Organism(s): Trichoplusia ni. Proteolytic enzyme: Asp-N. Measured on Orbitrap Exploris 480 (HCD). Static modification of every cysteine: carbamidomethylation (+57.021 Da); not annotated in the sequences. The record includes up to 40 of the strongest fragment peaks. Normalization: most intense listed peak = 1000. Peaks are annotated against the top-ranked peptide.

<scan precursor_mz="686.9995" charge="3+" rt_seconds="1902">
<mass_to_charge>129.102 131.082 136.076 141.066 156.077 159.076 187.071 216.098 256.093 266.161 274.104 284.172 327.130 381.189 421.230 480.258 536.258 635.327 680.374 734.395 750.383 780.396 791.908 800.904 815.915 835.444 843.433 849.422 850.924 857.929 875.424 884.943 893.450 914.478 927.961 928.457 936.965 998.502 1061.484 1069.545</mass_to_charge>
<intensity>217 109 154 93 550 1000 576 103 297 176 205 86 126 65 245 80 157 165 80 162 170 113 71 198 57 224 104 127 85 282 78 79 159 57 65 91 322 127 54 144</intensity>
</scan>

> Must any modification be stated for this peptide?
No, nothing to report.

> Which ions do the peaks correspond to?
Y immonium 136.076 | y(1) 156.077 | a(2) 159.076 | b(2) 187.071 | NT internal 216.098 | b(3)-H2O 256.093 | y(2)-H2O 266.161 | b(3) 274.104 | y(2) 284.172 | b(4)-H2O 327.130 | DHK internal 381.189 | y(3) 421.230 | VDHK internal 480.258 | y(4) 536.258 | y(5) 635.327 | y(6) 734.395 | y(13)²⁺ 750.383 | y(14)-H2O²⁺ 791.908 | y(14)²⁺ 800.904 | y(7) 835.444 | y(15)-NH3²⁺ 849.422 | y(15)²⁺ 857.929 | y(16)-NH3²⁺ 884.943 | y(16)²⁺ 893.450 | y(17)-H2O²⁺ 927.961 | y(17)-NH3²⁺ 928.457 | y(17)²⁺ 936.965 | y(8) 998.502 | b(11) 1061.484 | y(9) 1069.545

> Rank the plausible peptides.
DASANTNTSKAYTVVDHKH
Match confidence: very high

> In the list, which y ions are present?
y1, y2, y3, y4, y5, y6, y7, y8, y9, y13, y14, y15, y16 and y17.